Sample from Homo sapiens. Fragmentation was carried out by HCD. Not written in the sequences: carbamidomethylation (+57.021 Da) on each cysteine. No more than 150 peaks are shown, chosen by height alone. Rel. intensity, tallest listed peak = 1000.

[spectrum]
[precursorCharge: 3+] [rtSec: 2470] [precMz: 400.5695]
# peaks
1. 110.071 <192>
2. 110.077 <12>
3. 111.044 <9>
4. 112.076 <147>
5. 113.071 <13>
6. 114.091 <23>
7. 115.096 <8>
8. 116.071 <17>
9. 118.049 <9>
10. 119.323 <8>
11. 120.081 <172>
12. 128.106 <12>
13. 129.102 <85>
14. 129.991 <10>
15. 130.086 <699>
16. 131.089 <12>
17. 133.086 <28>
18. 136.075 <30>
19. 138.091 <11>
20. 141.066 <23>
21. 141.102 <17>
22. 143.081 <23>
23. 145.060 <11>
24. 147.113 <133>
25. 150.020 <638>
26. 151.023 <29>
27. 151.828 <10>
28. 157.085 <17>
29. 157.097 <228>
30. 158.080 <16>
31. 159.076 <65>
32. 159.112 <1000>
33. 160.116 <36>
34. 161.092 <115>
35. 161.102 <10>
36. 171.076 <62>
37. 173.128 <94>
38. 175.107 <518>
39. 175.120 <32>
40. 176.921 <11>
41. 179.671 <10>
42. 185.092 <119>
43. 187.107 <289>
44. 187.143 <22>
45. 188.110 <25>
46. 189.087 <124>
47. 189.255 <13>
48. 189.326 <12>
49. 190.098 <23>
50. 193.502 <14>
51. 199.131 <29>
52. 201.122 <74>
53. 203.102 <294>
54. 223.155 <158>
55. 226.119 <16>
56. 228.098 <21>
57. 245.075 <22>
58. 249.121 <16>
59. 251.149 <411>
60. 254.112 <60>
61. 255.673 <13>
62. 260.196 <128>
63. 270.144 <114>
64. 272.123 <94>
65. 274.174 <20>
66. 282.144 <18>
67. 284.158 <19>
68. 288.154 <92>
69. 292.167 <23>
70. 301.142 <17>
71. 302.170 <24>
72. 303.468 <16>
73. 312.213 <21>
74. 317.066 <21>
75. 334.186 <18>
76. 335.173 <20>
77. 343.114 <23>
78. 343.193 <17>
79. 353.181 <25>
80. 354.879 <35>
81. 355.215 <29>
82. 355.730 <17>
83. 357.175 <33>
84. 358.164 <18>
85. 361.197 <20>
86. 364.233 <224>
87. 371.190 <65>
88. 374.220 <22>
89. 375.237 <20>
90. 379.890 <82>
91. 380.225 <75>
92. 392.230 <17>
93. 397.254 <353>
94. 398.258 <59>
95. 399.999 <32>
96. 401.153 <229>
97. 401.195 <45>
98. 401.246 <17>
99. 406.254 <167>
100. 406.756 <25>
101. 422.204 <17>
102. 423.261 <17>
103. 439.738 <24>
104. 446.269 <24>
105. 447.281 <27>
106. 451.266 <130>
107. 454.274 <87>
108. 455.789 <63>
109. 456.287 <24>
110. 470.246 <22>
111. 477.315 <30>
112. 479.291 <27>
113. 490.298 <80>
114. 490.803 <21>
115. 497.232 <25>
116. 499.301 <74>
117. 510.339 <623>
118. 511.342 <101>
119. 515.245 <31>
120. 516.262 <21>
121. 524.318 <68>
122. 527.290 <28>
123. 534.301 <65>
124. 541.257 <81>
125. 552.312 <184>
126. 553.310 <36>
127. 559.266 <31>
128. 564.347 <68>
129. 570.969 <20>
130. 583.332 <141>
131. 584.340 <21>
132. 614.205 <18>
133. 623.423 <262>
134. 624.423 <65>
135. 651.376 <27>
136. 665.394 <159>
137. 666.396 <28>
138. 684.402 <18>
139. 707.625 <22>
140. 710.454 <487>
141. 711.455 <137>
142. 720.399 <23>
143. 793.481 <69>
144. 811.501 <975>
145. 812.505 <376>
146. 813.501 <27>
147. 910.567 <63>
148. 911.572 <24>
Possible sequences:
- TTSVTSILHIK (prob. 99%)
Mods: none
Elemental formula: C53H94N14O17
Mass error: -4.5 ppm
Intensity explained: 69%
Organism: Homo sapiens
Measured neutral mass: 1198.687 Da
Residues the ladder does not order: none
Matched peaks:
147.113: y1 +K
260.196: y2 +I
397.254: y3 +H
199.131: y3^2+
510.339: y4 +L
255.673: y4^2+
623.423: y5 +I
312.213: y5^2+
710.454: y6 +S
355.730: y6^2+
811.501: y7 +T
406.254: y7^2+
910.567: y8 +V
455.789: y8^2+
499.301: y9^2+ +S
203.102: b2 +TT
129.102: y1-18
130.086: y1-17
490.298: y9-18^2+
185.092: b2-18
272.123: b3-18
371.190: b4-18
559.266: b6-18
175.107: a2
159.112: internal SV-28
161.092: internal TS-28
171.076: internal TS-18
173.128: internal VT-28
187.107: internal SV
189.087: internal TS
201.122: internal VT
223.155: internal LH-28
251.149: internal LH
270.144: internal TSV-18
284.158: internal TSI-18
288.154: internal TSV
302.170: internal TSI
364.233: internal ILH
451.266: internal SILH
477.315: internal ILHI
110.071: immonium H
131.089: y1-17 isotope
160.116: internal SV-28 isotope
188.110: internal SV isotope
398.258: y3 isotope
406.756: y7^2+ isotope
456.287: y8^2+ isotope
490.803: y9-18^2+ isotope
511.342: y4 isotope
624.423: y5 isotope
711.455: y6 isotope
812.505: y7 isotope
813.501: y7 2nd isotope
911.572: y8 isotope